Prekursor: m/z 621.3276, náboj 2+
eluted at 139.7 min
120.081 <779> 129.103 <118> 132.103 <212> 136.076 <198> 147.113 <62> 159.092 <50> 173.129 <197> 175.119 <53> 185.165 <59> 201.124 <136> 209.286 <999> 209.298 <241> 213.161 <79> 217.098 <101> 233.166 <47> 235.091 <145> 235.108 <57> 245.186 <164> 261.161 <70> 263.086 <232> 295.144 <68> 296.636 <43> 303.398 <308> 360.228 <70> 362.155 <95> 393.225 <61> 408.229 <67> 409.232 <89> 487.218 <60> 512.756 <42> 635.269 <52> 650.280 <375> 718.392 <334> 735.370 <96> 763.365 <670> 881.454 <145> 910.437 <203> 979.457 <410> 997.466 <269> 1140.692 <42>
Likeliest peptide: KGGEDYIFSLL (high)
Modified residues: none | Chemical formula: C58H88N12O18 | Monoisotopic mass: 1240.6340 Da | Precursor mass error: +5.4 ppm | Explained intensity: 53% | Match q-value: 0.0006 | Protein: Cytochrome c1, heme protein, mitochondrial (Cyt-c1, Q9VRL0) | Neutral mass: 1240.641 Da | Specificity: one end was not made by the enzyme | Order not shown by the fragments: K1-D5
Interpreted peaks: 120.081 = imm. F | 132.103 = y1+ | 136.076 = imm. Y | 173.129 = internal SL-CO | 201.124 = internal SL | 233.166 = internal IF-CO | 235.108 = b5-H2O++ | 245.186 = y2+ | 261.161 = internal IF | 487.218 = b5+ | 650.280 = b6+ | 735.370 = a7+ | 763.365 = b7+ | 910.437 = b8+ | 979.457 = b9-H2O+ | 997.466 = b9+

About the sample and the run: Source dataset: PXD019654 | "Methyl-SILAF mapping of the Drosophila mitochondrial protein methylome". Sample origin: Drosophila melanogaster. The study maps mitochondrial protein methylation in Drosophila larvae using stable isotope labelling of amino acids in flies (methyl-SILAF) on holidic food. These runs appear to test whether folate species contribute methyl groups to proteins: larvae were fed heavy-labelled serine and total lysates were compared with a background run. Proteolysis: trypsin. The technique used to fragment the peptides was HCD.